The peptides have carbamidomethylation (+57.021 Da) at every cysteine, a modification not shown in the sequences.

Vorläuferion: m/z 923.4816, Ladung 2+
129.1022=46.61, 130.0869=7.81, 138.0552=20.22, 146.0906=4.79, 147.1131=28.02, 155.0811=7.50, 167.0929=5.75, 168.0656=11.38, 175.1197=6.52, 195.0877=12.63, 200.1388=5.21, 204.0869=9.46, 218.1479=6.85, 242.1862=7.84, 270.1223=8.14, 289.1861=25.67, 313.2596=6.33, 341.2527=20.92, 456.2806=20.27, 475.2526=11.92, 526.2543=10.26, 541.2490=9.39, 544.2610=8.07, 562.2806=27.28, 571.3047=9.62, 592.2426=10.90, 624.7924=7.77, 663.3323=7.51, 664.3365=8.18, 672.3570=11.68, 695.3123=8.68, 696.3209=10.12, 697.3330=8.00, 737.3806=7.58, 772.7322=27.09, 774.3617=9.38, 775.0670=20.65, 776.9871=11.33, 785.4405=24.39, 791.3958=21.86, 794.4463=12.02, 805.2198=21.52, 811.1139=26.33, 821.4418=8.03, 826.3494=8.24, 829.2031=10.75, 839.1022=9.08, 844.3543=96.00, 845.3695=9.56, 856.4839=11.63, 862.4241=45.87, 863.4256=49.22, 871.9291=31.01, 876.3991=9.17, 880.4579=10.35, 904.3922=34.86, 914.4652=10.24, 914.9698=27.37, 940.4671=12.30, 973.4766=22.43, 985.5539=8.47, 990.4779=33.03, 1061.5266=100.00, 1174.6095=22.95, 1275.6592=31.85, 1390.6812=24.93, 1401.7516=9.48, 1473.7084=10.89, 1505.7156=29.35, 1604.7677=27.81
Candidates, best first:
* KLVDDTIAQAQTSGEAAK (prob. 99%)
Modifications: none
Calculated monoisotopic mass: 1844.9480 Da
Mass error: +0.4 ppm
Explained peaks:
ion	m/z
y1-H2O	129.1022
y1-NH3	130.0869
y1	147.1131
y2-H2O	200.1388
y2	218.1479
b2	242.1862
y3	289.1861
a3	313.2596
b3	341.2527
b4	456.2806
y5	475.2526
y6	562.2806
b5	571.3047
y7	663.3323
b6	672.3570
y8-NH3	774.3617
b7	785.4405
y8	791.3958
b8	856.4839
y9	862.4241
y9+i	863.4256
p-H2O²⁺	914.4652
p-NH3²⁺	914.9698
y10-NH3	973.4766
y10	990.4779
y11	1061.5266
y12	1174.6095
y13	1275.6592
y14	1390.6812
y15	1505.7156
y16	1604.7677

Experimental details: Digested with trypsin. For these measurements the instrument was Q Exactive HF and fragmentation was done by HCD.